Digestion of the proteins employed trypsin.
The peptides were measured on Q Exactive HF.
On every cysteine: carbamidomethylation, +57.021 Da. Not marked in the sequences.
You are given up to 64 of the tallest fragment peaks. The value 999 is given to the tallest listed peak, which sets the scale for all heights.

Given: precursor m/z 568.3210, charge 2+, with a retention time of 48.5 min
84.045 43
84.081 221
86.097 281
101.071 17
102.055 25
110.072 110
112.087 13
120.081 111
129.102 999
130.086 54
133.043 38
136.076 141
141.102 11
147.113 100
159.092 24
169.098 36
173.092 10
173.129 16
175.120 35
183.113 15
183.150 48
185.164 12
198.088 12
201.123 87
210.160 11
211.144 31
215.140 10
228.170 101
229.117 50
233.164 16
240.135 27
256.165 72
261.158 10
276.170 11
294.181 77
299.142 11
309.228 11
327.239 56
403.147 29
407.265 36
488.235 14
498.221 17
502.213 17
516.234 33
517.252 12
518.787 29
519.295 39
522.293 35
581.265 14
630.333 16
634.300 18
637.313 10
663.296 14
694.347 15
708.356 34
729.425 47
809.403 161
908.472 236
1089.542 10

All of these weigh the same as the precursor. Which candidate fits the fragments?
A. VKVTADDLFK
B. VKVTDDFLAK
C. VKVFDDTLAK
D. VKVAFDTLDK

Answer: A, VKVTADDLFK. The b and y ions that match come to 11 for A, 7 for B, 6 for C and 6 for D.

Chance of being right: 99%
Assignments:
84.08  immonium K-NH3
86.10  immonium L/I
120.08  immonium F
129.10  y1-H2O
130.09  y1-NH3
147.11  y1
210.16  b2-H2O
211.14  b2-NH3
228.17  b2
276.17  y2-H2O
294.18  y2
309.23  b3-H2O
327.24  b3
403.15  internal TADD
407.27  y3
518.79  y9²⁺
522.29  y4
637.31  y5
708.36  y6
809.40  y7
908.47  y8